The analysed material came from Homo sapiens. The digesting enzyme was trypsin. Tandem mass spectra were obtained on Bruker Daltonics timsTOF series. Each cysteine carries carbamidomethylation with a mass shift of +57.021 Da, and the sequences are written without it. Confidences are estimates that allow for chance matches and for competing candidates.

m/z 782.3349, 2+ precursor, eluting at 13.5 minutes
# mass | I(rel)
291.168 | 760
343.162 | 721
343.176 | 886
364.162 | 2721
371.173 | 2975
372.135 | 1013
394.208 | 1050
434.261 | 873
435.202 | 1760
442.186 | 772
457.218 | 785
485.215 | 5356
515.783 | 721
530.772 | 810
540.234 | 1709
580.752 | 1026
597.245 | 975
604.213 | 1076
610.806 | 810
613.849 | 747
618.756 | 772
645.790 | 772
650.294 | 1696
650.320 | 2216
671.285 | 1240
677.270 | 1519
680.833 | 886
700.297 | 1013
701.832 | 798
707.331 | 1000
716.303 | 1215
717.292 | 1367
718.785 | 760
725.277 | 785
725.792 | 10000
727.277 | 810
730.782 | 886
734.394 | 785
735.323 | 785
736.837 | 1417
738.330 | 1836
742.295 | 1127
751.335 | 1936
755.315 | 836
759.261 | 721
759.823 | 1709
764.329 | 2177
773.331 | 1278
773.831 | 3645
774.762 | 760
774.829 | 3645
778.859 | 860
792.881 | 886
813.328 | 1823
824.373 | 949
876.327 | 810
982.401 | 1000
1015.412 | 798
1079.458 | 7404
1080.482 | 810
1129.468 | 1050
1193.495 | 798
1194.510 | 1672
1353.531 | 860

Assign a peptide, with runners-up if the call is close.
LPCNPCATTNACGK (prob. 99%)

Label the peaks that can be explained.
a3 at 343.176, y3 at 364.162, b3 at 371.173, y4 at 435.202, a4 at 457.218, b4 at 485.215, y10++ at 540.234, y11++ at 597.245, y6 at 650.294, y12++ at 677.270, y13-NH3++ at 717.292, b6-NH3 at 725.277, y13++ at 725.792, b6 at 742.295, y7 at 751.335, precursor-H2O++ at 773.331, precursor-NH3++ at 773.831, b7 at 813.328, y9 at 982.401, b9 at 1015.412, y10 at 1079.458, b10 at 1129.468, y11 at 1193.495, y12 at 1353.531

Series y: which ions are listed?
y3, y4, y6, y7, y9, y10, y11, y12 and y13.